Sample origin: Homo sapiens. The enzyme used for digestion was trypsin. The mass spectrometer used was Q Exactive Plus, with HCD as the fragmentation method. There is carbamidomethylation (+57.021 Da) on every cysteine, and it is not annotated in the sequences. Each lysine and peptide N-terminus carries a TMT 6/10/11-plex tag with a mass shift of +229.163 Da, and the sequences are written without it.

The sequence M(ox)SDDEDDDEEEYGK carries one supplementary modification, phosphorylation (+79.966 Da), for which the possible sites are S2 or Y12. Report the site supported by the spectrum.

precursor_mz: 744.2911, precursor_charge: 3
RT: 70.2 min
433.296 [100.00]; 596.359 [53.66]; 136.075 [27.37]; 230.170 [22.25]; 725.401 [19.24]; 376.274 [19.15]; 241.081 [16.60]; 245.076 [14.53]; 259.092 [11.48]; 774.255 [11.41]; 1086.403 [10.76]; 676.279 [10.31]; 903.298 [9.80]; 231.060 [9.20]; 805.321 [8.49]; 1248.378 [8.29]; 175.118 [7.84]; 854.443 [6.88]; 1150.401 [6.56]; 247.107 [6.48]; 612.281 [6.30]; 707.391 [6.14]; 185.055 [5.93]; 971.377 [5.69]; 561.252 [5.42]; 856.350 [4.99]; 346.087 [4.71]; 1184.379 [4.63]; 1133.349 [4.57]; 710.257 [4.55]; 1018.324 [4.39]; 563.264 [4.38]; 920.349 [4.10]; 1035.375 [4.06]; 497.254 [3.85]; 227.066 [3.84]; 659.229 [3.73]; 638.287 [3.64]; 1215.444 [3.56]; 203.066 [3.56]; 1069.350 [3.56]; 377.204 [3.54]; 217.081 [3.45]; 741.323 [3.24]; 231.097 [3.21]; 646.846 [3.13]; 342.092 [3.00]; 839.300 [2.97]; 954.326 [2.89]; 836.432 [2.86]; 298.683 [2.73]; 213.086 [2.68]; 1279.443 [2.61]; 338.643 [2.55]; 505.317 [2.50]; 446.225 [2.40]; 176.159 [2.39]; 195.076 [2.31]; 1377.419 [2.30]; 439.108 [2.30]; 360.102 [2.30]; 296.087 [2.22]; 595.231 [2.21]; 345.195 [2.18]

On the basis of y3 at 596.359, y4 at 725.401 and b4 at 774.255, the site that fits is S2, not Y12. With the modification at S2, the peptide reads M(ox)S(ph)DDEDDDEEEYGK.

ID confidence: 99%
Peak assignments: 376.274 = y1 | 433.296 = y2 | 596.359 = y3 | 298.683 = y3^2 | 725.401 = y4 | 854.443 = y5 | 377.204 = b1 | 659.229 = b3 | 774.255 = b4 | 903.298 = b5 | 1018.324 = b6 | 1133.349 = b7 | 1248.378 = b8 | 1377.419 = b9 | 707.391 = y4-H2O | 836.432 = y5-H2O | 446.225 = b2-H3PO4 | 561.252 = b3-H3PO4 | 595.231 = b3-CH4SO | 676.279 = b4-H3PO4 | 710.257 = b4-CH4SO | 805.321 = b5-H3PO4 | 839.300 = b5-CH4SO | 920.349 = b6-H3PO4 | 954.326 = b6-CH4SO | 1035.375 = b7-H3PO4 | 1069.350 = b7-CH4SO | 1150.401 = b8-H3PO4 | 1184.379 = b8-CH4SO | 1279.443 = b9-H3PO4 | 203.066 = internal DD-CO | 217.081 = internal DE-CO | 227.066 = internal DE-H2O | 231.060 = internal DD | 231.097 = internal EE-CO | 241.081 = internal EE-H2O | 245.076 = internal DE | 259.092 = internal EE | 342.092 = internal DDE-H2O | 346.087 = internal DDD | 360.102 = internal DDE | 136.075 = imm(Y) | 230.170 = intact tag